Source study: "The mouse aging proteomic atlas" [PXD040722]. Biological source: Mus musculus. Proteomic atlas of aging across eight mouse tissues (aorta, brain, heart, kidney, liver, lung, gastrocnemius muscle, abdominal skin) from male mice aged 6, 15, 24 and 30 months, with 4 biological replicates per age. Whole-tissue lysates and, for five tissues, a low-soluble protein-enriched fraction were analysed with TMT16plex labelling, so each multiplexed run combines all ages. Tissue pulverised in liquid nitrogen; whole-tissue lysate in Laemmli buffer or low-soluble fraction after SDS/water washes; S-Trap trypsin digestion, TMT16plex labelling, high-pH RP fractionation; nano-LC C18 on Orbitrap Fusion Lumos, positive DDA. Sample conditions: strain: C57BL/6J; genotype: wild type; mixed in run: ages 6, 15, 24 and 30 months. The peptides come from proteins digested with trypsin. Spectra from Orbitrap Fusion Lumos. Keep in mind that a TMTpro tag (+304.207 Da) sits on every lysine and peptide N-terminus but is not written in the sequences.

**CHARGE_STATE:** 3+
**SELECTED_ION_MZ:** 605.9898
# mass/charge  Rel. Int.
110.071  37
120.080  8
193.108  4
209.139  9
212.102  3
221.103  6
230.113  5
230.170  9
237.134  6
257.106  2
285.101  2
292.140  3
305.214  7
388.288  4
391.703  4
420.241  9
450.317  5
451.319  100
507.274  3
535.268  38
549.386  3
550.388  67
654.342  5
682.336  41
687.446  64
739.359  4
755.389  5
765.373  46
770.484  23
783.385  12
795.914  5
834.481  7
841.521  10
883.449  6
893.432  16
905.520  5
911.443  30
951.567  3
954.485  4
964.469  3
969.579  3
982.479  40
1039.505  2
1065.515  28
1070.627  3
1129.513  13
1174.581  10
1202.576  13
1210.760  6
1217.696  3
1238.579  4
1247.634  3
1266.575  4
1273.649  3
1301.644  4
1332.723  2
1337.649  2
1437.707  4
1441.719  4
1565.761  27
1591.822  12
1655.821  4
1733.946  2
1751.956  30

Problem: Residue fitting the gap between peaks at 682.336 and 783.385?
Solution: It works out to 101.049, which fits threonine (T) (residue mass 101.048).

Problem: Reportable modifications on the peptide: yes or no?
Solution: Yes, the following: oxidation on M7.

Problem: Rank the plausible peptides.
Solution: DDFTQAM[Oxidation]HVK (confidence 99%)

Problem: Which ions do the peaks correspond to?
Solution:
| m/z | ion |
|---|---|
| 451.319 | y1 |
| 550.388 | y2 |
| 687.446 | y3 |
| 765.373 | b4-H2O |
| 682.336 | b3 |
| 982.479 | b6 |
| 535.268 | b2 |
| 110.071 | H immonium |
| 911.443 | b5 |
| 1065.515 | b7-CH4SO |
| 770.484 | y4-CH4SO |
| 893.432 | b5-H2O |
| 1202.576 | b8-CH4SO |
| 1129.513 | b7 |
| 783.385 | b4 |
| 841.521 | y5-CH4SO |
| 420.241 | b1 |
| 209.139 | HV-CO internal |
| 120.080 | F immonium |
| 834.481 | y4 |
| 305.214 | tag ion |
| 237.134 | HV internal |
| 883.449 | a5 |
| 230.113 | TQ internal |
| 755.389 | a4 |
| 905.520 | y5 |
| 654.342 | a3 |
| 954.485 | a6 |
| 1266.575 | b8 |
| 1238.579 | a8 |
| 1301.644 | b9-CH4SO |
| 1217.696 | y8-CH4SO |
| 969.579 | y6-CH4SO |
| 212.102 | TQ-H2O internal |
| 1070.627 | y7-CH4SO |
| 964.469 | b6-H2O |
| 507.274 | a2 |
| 257.106 | M[Oxidation]H-CO internal |
| 285.101 | M[Oxidation]H internal |
| 1332.723 | y9-CH4SO |

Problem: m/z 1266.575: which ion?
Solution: m/z 1266.575 is due to b8, that is, the first 8 residues (DDFTQAMH), charge 1+.